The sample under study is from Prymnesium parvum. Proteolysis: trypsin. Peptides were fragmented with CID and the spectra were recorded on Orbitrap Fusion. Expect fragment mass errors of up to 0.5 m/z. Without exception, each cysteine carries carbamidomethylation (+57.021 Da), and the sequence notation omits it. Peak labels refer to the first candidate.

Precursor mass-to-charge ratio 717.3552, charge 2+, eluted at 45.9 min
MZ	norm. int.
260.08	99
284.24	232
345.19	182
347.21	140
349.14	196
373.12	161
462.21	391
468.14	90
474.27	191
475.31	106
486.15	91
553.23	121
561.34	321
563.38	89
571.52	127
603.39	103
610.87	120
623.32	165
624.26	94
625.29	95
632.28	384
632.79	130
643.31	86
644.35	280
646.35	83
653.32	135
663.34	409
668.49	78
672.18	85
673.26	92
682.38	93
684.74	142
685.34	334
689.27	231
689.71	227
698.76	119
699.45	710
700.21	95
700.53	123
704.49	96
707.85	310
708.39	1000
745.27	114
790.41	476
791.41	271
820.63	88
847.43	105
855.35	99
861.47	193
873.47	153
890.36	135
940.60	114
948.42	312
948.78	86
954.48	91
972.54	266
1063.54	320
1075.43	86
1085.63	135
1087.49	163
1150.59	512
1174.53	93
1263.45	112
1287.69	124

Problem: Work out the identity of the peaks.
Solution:
m/z 347.21: y3
m/z 462.21: y4
m/z 561.34: y5
m/z 689.27: y6
m/z 790.41: y7
m/z 861.47: y8
m/z 948.42: y9
m/z 1063.54: y10
m/z 1150.59: y11
m/z 632.28: y12^2+
m/z 284.24: b3
m/z 486.15: b5
m/z 644.35: b7
m/z 745.27: b8
m/z 873.47: b9
m/z 972.54: b10
m/z 1087.49: b11
m/z 1287.69: b13
m/z 954.48: b10-H2O
m/z 708.39: prec-H2O^2+
m/z 791.41: y7 iso1

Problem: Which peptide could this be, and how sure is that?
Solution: AVLSDSATQVDAEK, probability 0.99

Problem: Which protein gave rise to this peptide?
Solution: GB1/RHD3-type G domain-containing protein (AB1Y20_018154, A0AB34JQP7), residues 472 to 485.

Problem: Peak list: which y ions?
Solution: y3, y4, y5, y6, y7, y8, y9, y10, y11 and y12.

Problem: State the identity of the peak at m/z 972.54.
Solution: At m/z 972.54 the ion is b10, which denotes the first 10 residues (AVLSDSATQV), charge 1+.

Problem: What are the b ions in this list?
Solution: b3, b5, b7, b8, b9, b10, b11 and b13.